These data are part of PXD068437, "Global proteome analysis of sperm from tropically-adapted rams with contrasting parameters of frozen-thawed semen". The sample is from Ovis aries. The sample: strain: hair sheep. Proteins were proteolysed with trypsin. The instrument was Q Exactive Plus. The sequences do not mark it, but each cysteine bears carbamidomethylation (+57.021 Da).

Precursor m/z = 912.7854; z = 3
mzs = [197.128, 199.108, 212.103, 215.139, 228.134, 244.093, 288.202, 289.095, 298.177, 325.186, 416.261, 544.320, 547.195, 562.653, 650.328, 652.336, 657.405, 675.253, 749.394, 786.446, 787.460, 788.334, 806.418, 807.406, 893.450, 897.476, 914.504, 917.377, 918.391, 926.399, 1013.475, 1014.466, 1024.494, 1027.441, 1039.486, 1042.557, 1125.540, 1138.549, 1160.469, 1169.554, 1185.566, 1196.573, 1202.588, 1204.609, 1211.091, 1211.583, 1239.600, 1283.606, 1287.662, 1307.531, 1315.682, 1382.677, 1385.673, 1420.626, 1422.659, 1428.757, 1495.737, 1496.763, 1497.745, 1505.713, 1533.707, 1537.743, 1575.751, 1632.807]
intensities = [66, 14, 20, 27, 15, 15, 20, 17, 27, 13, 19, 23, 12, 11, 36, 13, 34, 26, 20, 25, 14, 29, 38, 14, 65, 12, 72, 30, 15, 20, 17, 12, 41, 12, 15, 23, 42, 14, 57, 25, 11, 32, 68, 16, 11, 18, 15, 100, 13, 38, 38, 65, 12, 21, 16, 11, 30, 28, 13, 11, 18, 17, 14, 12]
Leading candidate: LTTPT[Formyl]YGDLNHLVSATMSGVTTCLR - 75%
Assignments: y12 1283.606, b2-H2O 197.128, y8 893.450, y13 1382.677, y10 1125.540, y9 1024.494, y7 806.418, y5 650.328, y11 1196.573, b3-H2O 298.177, b2 215.139, y6 749.394, y2 288.202, LN internal 228.134, TP internal 199.108, y15 1632.807